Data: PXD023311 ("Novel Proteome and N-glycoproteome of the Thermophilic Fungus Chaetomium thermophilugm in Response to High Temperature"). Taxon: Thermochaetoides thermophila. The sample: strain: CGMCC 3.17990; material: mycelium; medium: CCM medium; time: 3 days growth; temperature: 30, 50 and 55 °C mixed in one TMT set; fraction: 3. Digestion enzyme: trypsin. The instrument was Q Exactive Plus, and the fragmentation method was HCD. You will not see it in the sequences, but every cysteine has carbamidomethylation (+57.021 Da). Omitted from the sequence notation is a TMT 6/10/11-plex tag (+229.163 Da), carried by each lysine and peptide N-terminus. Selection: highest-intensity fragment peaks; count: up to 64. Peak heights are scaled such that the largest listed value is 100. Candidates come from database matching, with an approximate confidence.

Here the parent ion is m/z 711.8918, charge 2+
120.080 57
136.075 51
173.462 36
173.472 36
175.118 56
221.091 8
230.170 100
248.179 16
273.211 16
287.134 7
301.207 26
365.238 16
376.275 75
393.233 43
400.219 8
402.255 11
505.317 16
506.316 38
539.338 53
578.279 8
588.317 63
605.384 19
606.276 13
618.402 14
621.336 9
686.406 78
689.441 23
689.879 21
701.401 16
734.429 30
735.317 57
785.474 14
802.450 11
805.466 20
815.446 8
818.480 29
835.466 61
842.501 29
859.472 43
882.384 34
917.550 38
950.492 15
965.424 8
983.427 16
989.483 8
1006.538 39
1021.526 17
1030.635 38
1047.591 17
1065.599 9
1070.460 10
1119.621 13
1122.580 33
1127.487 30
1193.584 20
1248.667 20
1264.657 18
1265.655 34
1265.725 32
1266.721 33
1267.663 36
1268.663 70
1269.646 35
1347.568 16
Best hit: ATADLTGFLER (99%)
Modifications: only the fixed ones | Molecular formula: C60[13C]4H104N15[15N]O20 | Share of listed intensity explained: 33% | Bond coverage: 10 of 10 | Source protein: 3-hydroxy-3-methylglutaryl coenzyme A reductase (CTHT_0055290, G0SBZ0) | Organism: Chaetomium thermophilum | Measured neutral mass: 1421.769 Da | Order not fixed by the main ion series: none
Identified fragments: immonium F = 120.080, y1 = 175.118, intact tag = 230.170, a1 = 273.211, y2-NH3 = 287.134, b1 = 301.207, y3-NH3 = 400.219, b2 = 402.255, b4 = 588.317, y5 = 621.336, b5 = 701.401, b6 = 802.450, y7 = 835.466, b7 = 859.472, y8 = 950.492, b8 = 1006.538, y9 = 1021.526, b9 = 1119.621, y10 = 1122.580, b10 = 1248.667
Apparently also in the isolation window: YIVEALEK, 2+, precursor 711.93. Ions: y1 = 376.275, y2 = 505.317, b2 = 506.316, b3 = 605.384, y3 = 618.402, y4 = 689.441, b4 = 734.429, b5 = 805.466, y5 = 818.480, y6 = 917.550, y7 = 1030.635, b7 = 1047.591